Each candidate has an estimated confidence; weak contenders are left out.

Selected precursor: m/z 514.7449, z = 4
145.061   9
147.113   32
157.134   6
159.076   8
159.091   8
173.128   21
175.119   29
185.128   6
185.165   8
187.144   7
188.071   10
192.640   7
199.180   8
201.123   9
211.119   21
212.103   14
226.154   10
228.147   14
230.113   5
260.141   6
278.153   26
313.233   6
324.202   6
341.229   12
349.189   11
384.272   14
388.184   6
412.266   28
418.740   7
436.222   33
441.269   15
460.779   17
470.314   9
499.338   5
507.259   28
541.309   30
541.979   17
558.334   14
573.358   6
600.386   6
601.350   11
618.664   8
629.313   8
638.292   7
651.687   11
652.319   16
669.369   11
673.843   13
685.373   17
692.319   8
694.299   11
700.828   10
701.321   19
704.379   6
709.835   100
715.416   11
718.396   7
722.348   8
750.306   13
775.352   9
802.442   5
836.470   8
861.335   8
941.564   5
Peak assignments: 147.11 y1, 436.22 y4, 507.26 y5, 638.29 y6, 694.30 y12(2+), 228.15 b2, 341.23 b3, 412.27 b4, 541.31 b5, 669.37 b6, 652.32 b11(2+), 709.84 b12(2+), 775.35 b13(2+), 211.12 b2-NH3, 324.20 b3-NH3, 700.83 b12-H2O(2+), 701.32 b12-NH3(2+), 313.23 a3, 384.27 a4, 157.13 LA-CO internal, 185.13 LA internal
Interpretation: ARLAEQAERYDDMAAAM[Oxidation]K
Match confidence: 90%
Other candidates: ARLAEQAERYDDM[Oxidation]AAAMK (10%)
Mods: oxidation on M17
Mass error: -0.4 ppm
Bond coverage: 10 of 17
Protein match: Tyrosine 3-monooxygenase/tryptophan 5-monooxygenase activation protein gamma (YWHAG, F6ZFH9)
Observed mass: 2054.950 Da
Order not shown by the fragments: A1-R2, A7-D11, A15-M17

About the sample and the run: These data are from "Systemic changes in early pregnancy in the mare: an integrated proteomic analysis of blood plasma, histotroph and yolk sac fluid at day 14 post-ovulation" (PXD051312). The sample was taken from Equus caballus. For digestion, trypsin was used. The peptide ions were fragmented by HCD.